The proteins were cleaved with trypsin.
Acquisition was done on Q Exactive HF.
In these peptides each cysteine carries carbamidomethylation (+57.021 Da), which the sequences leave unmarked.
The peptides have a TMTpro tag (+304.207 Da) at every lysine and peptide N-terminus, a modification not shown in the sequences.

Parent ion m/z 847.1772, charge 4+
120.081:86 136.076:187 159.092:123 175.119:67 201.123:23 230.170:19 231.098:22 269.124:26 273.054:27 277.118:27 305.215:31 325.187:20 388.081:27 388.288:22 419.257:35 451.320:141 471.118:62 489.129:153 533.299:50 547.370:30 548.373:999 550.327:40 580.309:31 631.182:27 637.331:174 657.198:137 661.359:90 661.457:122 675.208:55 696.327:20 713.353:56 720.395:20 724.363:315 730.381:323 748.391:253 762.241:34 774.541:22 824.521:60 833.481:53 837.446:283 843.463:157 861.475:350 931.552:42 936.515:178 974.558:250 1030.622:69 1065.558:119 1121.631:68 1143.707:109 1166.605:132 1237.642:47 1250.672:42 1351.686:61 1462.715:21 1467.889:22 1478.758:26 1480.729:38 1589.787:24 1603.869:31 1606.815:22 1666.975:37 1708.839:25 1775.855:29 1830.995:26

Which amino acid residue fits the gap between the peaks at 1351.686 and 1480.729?
For a gap of 129.043, the match is glutamate (E), with residue mass 129.043.

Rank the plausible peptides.
NNQSIIFENNQADLENATEVLSGYLER (prob. 0.99)

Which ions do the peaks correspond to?
  175.119 y1
  580.309 y4
  637.331 y5
  724.363 y6
  837.446 y7
  936.515 y8
  1065.558 y9
  1166.605 y10
  1237.642 y11
  1351.686 y12
  1480.729 y13
  1708.839 y15
  419.257 b1
  533.299 b2
  661.359 b3
  748.391 b4
  861.475 b5
  974.558 b6
  1121.631 b7
  1250.672 b8
  1478.758 b10
  1606.815 b11
  1462.715 y13-H2O
  730.381 b4-H2O
  843.463 b5-H2O
  1589.787 b11-NH3
  1775.855 b13-NH3
  720.395 a4
  833.481 a5
  201.123 int SI
  231.098 int TE
  277.118 int FE
  120.081 F immonium
  136.076 Y immonium
  305.215 intact tag